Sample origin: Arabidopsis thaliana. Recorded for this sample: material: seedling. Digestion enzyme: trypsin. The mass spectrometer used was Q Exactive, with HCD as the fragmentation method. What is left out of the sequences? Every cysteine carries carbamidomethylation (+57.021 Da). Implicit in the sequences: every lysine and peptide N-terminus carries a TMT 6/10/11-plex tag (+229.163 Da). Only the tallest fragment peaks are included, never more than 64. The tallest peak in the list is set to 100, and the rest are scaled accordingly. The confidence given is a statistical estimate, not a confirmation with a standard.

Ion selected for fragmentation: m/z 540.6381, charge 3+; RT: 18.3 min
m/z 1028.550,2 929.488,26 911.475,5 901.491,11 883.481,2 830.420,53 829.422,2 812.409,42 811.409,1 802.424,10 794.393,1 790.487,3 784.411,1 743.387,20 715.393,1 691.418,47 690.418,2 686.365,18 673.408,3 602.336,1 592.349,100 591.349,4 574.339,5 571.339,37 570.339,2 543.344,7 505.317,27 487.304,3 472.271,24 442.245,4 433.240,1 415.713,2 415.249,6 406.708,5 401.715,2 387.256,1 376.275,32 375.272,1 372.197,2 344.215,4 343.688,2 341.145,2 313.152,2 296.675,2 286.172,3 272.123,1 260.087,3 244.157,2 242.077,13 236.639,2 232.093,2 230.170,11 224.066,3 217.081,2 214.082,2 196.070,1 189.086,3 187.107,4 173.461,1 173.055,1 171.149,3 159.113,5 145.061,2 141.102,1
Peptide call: NAGVN(deam)GSVVSEK, 99%
Modifications: deamidation on N5
Chemical formula: C63[13C]8H120N16[15N]2O24
Mass error: -0.4 ppm
Share of listed intensity explained: 91%
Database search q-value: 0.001
Neutral mass: 1618.892 Da
Fragment ions: 376.275 = y1 | 505.317 = y2 | 592.349 = y3 | 296.675 = y3++ | 691.418 = y4 | 790.487 = y5 | 344.215 = b1 | 415.249 = b2 | 472.271 = b3 | 571.339 = b4 | 686.365 = b5 | 743.387 = b6 | 830.420 = b7 | 929.488 = b8 | 1028.550 = b9 | 487.304 = y2-H2O | 244.157 = y2-H2O++ | 574.339 = y3-H2O | 673.408 = y4-H2O | 812.409 = b7-H2O | 911.475 = b8-H2O | 387.256 = a2 | 543.344 = a4 | 715.393 = a6 | 802.424 = a7 | 901.491 = a8 | 145.061 = int(GS) | 159.113 = int(SV-CO) | 173.055 = int(N(deam)G) | 187.107 = int(SV) | 189.086 = int(SE-CO) | 217.081 = int(SE) | 242.077 = int(N(deam)GS-H2O) | 260.087 = int(N(deam)GS) | 272.123 = int(GVN(deam)) | 230.170 = cleaved tag